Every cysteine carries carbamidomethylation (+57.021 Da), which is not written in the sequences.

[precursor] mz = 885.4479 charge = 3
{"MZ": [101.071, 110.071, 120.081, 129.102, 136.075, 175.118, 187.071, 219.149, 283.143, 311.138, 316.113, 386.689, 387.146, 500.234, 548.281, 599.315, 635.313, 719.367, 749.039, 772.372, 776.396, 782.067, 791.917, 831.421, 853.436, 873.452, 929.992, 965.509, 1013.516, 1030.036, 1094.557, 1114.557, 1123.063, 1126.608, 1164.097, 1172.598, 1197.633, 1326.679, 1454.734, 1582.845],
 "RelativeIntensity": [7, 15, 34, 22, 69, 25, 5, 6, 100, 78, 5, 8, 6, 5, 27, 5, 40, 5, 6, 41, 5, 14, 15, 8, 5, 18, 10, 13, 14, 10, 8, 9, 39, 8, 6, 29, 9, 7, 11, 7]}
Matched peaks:
mz,ion
175.12,y(1) +R
548.28,y(4) +PFE
635.31,y(5) +S
772.37,y(6) +H
386.69,y(6)++
1013.52,y(8) +QL
1126.61,y(9) +L
1197.63,y(10) +A
599.32,y(10)++
1326.68,y(11) +E
1454.73,y(12) +Q
791.92,y(13)++ +K
873.45,y(14)++ +Y
929.99,y(15)++ +L
965.51,y(16)++ +A
1030.04,y(17)++ +E
1094.56,y(18)++ +E
1123.06,y(19)++ +G
1172.60,y(20)++ +V
782.07,y(20)+++
311.14,b(2) +YF
1114.56,y(19)-NH3++
283.14,a(2)
187.07,internal GE
316.11,internal GEE
101.07,imm(Q)
110.07,imm(H)
120.08,imm(F)
136.08,imm(Y)
Best hit: YFVGEEALYKQEALQLHSPFER 99%
Error: +1.6 ppm
Share of listed intensity explained: 89%
Protein match: Actin-related protein T2 (ACTRT2, Q8TDY3)
Protein positions: 56-77

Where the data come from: This sample is of Homo sapiens origin. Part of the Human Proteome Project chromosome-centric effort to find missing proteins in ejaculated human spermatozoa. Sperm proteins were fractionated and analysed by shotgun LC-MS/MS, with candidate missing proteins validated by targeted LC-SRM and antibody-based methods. Sample conditions: material: ejaculated spermatozoa. The digesting enzyme was trypsin. The experiment used HCD for fragmentation.